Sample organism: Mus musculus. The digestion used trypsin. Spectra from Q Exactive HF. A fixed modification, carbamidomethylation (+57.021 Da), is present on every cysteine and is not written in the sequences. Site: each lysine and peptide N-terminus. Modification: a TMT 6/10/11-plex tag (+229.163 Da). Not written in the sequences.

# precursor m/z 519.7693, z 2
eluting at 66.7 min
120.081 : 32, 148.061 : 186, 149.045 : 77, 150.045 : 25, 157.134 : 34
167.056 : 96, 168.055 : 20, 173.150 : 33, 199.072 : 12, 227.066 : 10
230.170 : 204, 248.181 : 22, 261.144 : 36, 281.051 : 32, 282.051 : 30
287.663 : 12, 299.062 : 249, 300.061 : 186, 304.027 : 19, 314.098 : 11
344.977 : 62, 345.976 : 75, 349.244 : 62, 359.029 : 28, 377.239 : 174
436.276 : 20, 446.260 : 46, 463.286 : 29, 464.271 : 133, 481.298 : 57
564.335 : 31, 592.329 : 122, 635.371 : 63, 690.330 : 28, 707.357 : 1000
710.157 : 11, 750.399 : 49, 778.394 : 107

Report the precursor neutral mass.
Result 1037.524 Da; calc: (m/z − 1.00728) × 2.

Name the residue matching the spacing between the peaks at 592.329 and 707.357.
Subtraction gives 115.028, which matches the residue mass of aspartate (D) (115.027).

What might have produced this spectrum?
FSQDALE
Match confidence: confident
Next best: nothing close

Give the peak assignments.
120.081 F immonium
148.061 y1
230.170 intact tag
261.144 y2
349.244 a1
377.239 b1
436.276 a2
446.260 b2-H2O
464.271 b2
564.335 a3
592.329 b3
690.330 b4-NH3
707.357 b4
750.399 a5
778.394 b5

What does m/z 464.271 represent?
m/z 464.271, ion b2, the first 2 residues (FS), charge 1+.